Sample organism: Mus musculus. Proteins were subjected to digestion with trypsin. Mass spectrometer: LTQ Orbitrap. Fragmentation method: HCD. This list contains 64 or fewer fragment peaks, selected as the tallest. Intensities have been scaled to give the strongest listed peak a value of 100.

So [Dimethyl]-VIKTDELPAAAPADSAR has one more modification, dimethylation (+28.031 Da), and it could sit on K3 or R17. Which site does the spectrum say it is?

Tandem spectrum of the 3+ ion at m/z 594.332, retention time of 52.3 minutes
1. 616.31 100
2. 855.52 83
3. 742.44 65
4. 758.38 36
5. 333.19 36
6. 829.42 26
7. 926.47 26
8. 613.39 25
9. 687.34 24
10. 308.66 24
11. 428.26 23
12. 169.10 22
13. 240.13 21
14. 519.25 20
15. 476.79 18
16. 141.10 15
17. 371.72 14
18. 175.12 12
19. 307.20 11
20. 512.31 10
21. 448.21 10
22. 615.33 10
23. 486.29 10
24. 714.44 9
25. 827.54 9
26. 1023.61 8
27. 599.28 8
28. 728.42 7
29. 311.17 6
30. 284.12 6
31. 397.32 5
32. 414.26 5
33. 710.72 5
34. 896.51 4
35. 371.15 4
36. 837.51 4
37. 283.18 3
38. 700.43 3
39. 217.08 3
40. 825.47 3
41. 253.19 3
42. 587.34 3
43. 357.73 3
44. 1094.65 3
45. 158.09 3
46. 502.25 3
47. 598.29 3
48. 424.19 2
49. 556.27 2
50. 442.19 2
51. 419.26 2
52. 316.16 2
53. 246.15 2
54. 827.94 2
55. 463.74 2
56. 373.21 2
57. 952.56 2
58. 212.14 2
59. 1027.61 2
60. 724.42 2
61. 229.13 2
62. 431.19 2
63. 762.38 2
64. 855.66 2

The ions y6 at 616.31, b6 at 742.44 and b7 at 855.52 fit K3 and not R17. Site = K3; peptide = [Dimethyl]-VIK[Dimethyl]TDELPAAAPADSAR.

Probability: 90%
Peak identities: int(PA-CO) = 141.10, y1-NH3 = 158.09, int(PA) = 169.10, y1 = 175.12, int(TD) = 217.08, y2-NH3 = 229.13, int(PAA) = 240.13, y2 = 246.15, int(PAD) = 284.12, b5++ = 307.20, y6++ = 308.66, int(PAAA) = 311.17, y3-NH3 = 316.16, y3 = 333.19, int(PADS) = 371.15, b6++ = 371.72, int(K[Dimethyl]TD) = 373.21, b3 = 397.32, b7-H2O++ = 419.26, b7++ = 428.26, y4-NH3 = 431.19, int(PADSA) = 442.19, y4 = 448.21, y10++ = 463.74, b8++ = 476.79, int(IK[Dimethyl]TD) = 486.29, int(K[Dimethyl]TDE) = 502.25, b9++ = 512.31, y5 = 519.25, y6-H2O = 598.29, y6-NH3 = 599.28, b5 = 613.39, y6 = 616.31, y7 = 687.34, a6 = 714.44, b6-H2O = 724.42, b6 = 742.44, y8 = 758.38, y9 = 829.42, b7-H2O = 837.51, b7 = 855.52, y10 = 926.47, b8 = 952.56, b9 = 1023.61, b10 = 1094.65